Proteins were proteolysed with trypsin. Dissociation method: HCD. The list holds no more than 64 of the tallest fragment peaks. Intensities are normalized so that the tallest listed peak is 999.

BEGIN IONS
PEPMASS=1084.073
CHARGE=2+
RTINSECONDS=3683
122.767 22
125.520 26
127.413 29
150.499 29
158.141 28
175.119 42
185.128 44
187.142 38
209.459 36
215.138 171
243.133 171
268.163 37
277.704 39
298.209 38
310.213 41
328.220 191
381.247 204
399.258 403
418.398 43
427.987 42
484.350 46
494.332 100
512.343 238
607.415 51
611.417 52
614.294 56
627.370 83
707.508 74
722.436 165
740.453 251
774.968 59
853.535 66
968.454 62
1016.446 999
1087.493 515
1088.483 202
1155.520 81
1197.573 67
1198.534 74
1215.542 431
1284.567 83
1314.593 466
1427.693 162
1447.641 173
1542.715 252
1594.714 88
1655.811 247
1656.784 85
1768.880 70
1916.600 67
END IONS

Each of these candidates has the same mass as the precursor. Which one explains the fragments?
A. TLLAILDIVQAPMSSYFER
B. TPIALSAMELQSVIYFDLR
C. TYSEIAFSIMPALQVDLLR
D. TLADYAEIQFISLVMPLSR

A, TLLAILDIVQAPMSSYFER. Ion matches (b and y): 16 for A, 1 for B, 1 for C and 2 for D.

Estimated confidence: 99%
Identified fragments:
1016.446 y8
1087.493 y9
1314.593 y11
1215.542 y10
399.258 b4
1542.715 y13
740.453 b7
1655.811 y14
512.343 b5
381.247 b4-H2O
328.220 b3
215.138 b2
722.436 b7-H2O
1427.693 y12
494.332 b5-H2O
1198.534 y10-NH3
1768.880 y15
853.535 b8
614.294 y4
607.415 b6-H2O
484.350 a5
185.128 internal-LA
175.119 y1
310.213 b3-H2O
187.142 a2
298.209 internal-LLA